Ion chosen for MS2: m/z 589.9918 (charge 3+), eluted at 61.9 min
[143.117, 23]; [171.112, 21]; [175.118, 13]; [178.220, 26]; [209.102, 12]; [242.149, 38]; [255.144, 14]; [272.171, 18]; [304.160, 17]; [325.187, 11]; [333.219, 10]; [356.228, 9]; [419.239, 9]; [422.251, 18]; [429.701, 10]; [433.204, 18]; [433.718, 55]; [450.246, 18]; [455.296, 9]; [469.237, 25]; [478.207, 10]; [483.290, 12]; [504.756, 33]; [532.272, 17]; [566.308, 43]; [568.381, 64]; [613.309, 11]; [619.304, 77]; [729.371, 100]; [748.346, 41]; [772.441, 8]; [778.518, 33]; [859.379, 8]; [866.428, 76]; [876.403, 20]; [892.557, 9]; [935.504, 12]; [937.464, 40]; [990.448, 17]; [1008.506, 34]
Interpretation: LK[+114.0429]LVPLNQESVEER - 0.99
Monoisotopic mass: 1766.9527 Da
Mass error: +0.5 ppm
Bond coverage: 11 of 13
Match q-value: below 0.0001
Protein match: Nuclear pore complex protein Nup93 (NUP93, Q8N1F7)
Neutral mass: 1766.954 Da
Residues the ladder does not order: L1-K2, L3-V4
Assignments: 619.304 = y5, 568.381 = b4, 748.346 = y6, 778.518 = b6, 876.403 = y7, 433.204 = y3, 532.272 = y4, 304.160 = y2, 990.448 = y8, 175.118 = y1, 325.187 = int(PLN), 333.219 = b5(2+), 429.701 = y7-18(2+), 455.296 = int(K[+114.0429]LV), 892.557 = b7, 356.228 = b2, 859.379 = y7-17
Probable second peptide in the scan: GLAAHYFFPR [z=2] - 171.112 = b2, 242.149 = b3, 272.171 = y2, 419.239 = y3, 450.246 = b5, 566.308 = y4, 613.309 = b6, 729.371 = y5, 866.428 = y6, 937.464 = y7, 1008.506 = y8

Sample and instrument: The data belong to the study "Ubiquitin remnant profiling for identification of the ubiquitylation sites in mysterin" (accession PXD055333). Taxonomy: Homo sapiens. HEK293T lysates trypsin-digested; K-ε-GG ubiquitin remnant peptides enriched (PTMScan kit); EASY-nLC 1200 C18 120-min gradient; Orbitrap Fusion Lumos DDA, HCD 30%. Sample conditions: strain: HEK293T; material: cells; genotype: mysterin RZ finger mutant (H4509A) overexpression; extract: K-ε-GG ubiquitin remnant peptide enrichment. Protein digestion was performed with trypsin. Fragmentation: HCD; instrument: Orbitrap Fusion Lumos.